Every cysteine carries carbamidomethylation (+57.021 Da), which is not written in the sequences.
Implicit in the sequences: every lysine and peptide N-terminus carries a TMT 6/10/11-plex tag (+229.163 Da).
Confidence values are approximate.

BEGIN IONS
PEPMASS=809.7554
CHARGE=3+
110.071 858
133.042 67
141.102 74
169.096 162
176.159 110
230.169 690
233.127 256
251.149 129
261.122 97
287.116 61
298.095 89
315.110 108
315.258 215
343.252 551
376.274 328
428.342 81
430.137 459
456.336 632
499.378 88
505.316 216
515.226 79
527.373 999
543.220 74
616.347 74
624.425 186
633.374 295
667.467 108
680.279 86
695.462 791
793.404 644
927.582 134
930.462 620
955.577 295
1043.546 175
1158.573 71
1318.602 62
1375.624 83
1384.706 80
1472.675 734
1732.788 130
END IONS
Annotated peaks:
* 376.274 = y_1 +K
* 505.316 = y_2 +E
* 633.374 = y_3 +Q
* 793.404 = y_4 +C
* 930.462 = y_5 +H
* 1043.546 = y_6 +L
* 1158.573 = y_7 +D
* 1318.602 = y_8 +C
* 1375.624 = y_9 +G
* 1472.675 = y_10 +P
* 1732.788 = y_12 +PY
* 343.252 = b_1 +L
* 456.336 = b_2 +L
* 527.373 = b_3 +A
* 624.425 = b_4 +P
* 695.462 = b_5 +A
* 955.577 = b_7 +PY
* 1384.706 = b_11
* 616.347 = y_3-NH3
* 315.258 = a_1
* 428.342 = a_2
* 499.378 = a_3
* 667.467 = a_5
* 927.582 = a_7
* 141.102 = AP-CO internal
* 169.096 = AP internal
* 233.127 = PY-CO internal
* 251.149 = LH internal
* 261.122 = PY internal
* 298.095 = HC internal
* 315.110 = PGC internal
* 430.137 = PGCD internal
* 543.220 = PGCDL internal
* 680.279 = PGCDLH internal
* 110.071 = imm(H)
* 133.042 = imm(C(cam))
* 230.169 = cleaved tag
Rank 1: LLAPAPYPGCDLHCQEK 99%
Mods: only the fixed ones; Theoretical neutral mass: 2426.2492 Da; Error: -2.0 ppm; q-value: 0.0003

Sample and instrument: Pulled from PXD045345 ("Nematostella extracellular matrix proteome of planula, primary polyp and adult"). The sample originates from Nematostella vectensis. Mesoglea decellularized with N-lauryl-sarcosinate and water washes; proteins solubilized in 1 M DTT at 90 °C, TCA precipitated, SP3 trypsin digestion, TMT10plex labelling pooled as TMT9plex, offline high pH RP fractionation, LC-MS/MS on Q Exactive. The sample: material: decellularized mesoglea (extracellular matrix). The peptides result from digestion with trypsin. The peptides were measured on Q Exactive.